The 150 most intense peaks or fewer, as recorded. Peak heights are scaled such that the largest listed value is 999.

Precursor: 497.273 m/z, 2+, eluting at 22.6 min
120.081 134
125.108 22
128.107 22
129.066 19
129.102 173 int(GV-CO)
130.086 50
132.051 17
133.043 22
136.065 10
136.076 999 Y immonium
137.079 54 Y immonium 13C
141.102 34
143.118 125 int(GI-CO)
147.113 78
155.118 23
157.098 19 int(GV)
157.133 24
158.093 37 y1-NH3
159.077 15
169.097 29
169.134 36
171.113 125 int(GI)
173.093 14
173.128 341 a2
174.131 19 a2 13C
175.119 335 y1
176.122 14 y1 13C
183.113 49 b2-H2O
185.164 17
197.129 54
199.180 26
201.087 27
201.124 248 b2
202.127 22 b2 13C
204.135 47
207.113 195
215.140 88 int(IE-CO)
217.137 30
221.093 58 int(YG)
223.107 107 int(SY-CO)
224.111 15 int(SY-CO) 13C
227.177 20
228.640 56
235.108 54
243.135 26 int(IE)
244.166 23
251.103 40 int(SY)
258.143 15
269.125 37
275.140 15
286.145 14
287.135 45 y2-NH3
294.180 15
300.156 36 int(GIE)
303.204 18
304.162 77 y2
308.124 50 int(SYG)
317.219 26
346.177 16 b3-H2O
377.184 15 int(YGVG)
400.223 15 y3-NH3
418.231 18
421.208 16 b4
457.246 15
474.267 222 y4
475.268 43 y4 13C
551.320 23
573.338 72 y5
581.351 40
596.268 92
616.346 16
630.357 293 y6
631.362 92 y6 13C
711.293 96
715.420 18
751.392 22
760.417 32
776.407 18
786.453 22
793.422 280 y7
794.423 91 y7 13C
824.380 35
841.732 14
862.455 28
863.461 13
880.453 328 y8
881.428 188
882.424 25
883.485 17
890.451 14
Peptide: ISYGVGIER
Confidence: confident, 99%
Could also be: none found
Calculated monoisotopic mass: 992.5291 Da
Matched intensity: 70%
Order taken from the database: G6-I7

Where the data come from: Proteolysis: trypsin. The spectra come from Q Exactive HF, and fragmentation was by HCD.